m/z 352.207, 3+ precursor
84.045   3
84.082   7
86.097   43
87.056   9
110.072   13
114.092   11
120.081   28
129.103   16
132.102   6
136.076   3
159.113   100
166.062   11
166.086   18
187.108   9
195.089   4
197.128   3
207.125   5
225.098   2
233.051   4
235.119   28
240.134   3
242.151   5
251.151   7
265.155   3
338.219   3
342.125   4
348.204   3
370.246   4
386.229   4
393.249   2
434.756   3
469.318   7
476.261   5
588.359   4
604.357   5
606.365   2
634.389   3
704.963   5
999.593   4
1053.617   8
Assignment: SVPHLQKVF (prob. 99%)
Chemical formula: C50H79N13O12; Intensity explained: 74%; Precursor neutral mass: 1053.599 Da; Residues the ladder does not order: S1-V2, L5-Q6
Peak identities:
ion	m/z
imm Q-NH3	84.045
imm K-NH3	84.082
imm L/I	86.097
imm H	110.072
imm F	120.081
a(2)	159.113
y(1)	166.086
b(2)	187.108
y(3)^2	197.128
int PH-CO	207.125
int PH	235.119
int LQ	242.151
int HL	251.151
y(2)	265.155
int PHL	348.204
int LQK	370.246
y(6)^2	386.229
y(3)	393.249
y(7)^2	434.756
int PHLQ	476.261
int PHLQK	604.357
y(5)	634.389

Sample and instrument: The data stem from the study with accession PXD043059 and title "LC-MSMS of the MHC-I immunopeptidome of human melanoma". In terms of species, the sample is from Homo sapiens. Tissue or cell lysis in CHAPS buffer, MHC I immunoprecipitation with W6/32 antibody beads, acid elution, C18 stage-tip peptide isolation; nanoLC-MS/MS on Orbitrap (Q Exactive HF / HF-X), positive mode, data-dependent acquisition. Which protease was used? None; the peptides were measured undigested.